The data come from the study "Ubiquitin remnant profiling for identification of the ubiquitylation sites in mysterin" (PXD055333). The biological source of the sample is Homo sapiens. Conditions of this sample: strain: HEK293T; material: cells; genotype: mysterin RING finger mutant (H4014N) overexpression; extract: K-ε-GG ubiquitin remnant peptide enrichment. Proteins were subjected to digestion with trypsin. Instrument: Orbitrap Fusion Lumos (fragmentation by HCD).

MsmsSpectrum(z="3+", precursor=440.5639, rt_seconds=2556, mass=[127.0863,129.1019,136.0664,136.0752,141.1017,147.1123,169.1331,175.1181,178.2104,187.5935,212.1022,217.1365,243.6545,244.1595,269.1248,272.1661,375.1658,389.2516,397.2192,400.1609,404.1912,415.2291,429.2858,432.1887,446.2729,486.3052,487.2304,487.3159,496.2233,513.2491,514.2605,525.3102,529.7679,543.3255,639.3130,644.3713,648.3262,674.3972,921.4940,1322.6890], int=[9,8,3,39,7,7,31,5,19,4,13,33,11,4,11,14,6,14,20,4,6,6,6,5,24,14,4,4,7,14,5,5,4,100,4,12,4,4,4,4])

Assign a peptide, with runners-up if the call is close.
IMGPNYTPGK[+114.0429]K
Posterior probability: 98%

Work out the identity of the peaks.
y4 = 543.3255, imm(Y) = 136.0752, a2 = 217.1365, y3 = 446.2729, internal PGK[+114.0429] = 397.2192, y4^2 = 272.1661, y2 = 389.2516, b5 = 513.2491, internal PN = 212.1022, y5 = 644.3713, internal GPN = 269.1248, y1-H2O = 129.1019, b5-NH3 = 496.2233, y1 = 147.1123, internal PNY = 375.1658, internal GPNY = 432.1887, y9-NH3^2 = 529.7679